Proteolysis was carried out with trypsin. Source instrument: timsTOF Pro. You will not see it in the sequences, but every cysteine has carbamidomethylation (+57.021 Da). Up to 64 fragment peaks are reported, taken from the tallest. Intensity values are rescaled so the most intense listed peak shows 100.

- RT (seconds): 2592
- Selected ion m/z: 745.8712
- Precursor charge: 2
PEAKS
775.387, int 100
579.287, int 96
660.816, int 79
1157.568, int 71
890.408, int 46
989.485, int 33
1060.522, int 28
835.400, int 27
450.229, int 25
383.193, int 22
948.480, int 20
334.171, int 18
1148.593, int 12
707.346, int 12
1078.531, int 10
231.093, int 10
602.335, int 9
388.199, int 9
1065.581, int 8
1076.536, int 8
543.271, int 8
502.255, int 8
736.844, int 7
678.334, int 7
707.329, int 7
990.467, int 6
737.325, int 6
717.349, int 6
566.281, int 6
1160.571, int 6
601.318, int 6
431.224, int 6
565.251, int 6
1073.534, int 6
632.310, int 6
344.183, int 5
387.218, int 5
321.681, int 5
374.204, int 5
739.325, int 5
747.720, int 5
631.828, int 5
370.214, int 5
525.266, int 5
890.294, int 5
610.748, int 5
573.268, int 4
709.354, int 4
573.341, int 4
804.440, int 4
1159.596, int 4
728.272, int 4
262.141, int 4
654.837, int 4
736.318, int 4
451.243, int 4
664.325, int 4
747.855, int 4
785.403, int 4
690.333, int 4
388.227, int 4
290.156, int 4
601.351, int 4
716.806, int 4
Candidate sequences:
1. GIYPAVDPLDSTSR (0.99)
Chemical formula: C65H103N17O23
Calculated monoisotopic mass: 1489.7413 Da
Precursor mass error: -9.0 ppm
Intensity explained: 62%
Backbone bonds with an ion: 10 of 13
Cleavage: one end was not made by the enzyme
Order not shown by the fragments: S11-R14
Peak annotations: y(4) = 450.229; y(5) = 565.251; y(6) = 678.334; y(7) = 775.387; y(7)²⁺ = 388.199; y(8) = 890.408; y(9) = 989.485; y(10) = 1060.522; y(11) = 1157.568; y(11)²⁺ = 579.287; y(12)²⁺ = 660.816; y(13)²⁺ = 717.349; b(3) = 334.171; b(4) = 431.224; b(5) = 502.255; IYP internal = 374.204